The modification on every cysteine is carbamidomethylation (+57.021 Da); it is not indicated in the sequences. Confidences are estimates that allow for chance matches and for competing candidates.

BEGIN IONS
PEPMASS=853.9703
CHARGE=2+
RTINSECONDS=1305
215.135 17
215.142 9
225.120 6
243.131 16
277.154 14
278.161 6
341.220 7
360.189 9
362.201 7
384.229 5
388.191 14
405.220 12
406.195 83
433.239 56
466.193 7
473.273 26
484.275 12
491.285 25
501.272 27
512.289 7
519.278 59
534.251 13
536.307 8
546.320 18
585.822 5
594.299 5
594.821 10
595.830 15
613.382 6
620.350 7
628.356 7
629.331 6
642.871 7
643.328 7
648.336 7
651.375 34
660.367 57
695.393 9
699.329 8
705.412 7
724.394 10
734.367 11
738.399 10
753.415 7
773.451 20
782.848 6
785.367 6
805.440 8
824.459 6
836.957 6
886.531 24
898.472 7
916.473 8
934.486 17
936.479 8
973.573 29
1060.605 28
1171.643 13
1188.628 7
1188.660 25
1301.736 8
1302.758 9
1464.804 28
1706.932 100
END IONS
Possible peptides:
1. ELYIQSSLLNIAQSK, probability 99%
Modifications: none | Formula: C76H127N19O25 | Cleavages seen: 11 of 14 | Order not shown by the fragments: E1-L2, Q13-K15
Fragment matches: a2 = 215.142; b2-H2O = 225.120; b2 = 243.131; int. LY = 277.154; y3 = 362.201; b3-H2O = 388.191; b3 = 406.195; y4 = 433.239; a4 = 491.285; b4-H2O = 501.272; b4 = 519.278; y5 = 546.320; y11-H2O^2 = 585.822; y11^2 = 594.821; b5-H2O = 629.331; y12-NH3^2 = 642.871; y6-NH3 = 643.328; y12^2 = 651.375; y6 = 660.367; y13-NH3^2 = 724.394; b6 = 734.367; y7 = 773.451; y8 = 886.531; b8-H2O = 916.473; b8 = 934.486; y9 = 973.573; y10 = 1060.605; y11-NH3 = 1171.643; y11 = 1188.660; y12 = 1301.736; y13 = 1464.804; parent = 1706.932

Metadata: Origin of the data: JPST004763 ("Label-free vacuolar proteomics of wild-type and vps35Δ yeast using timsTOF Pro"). Material from Saccharomyces cerevisiae was analysed. Sample details: strain: BY4741; material: isolated vacuoles; genotype: vps35 deletion; time: stationary phase. Digested with trypsin. Instrument: timsTOF Pro.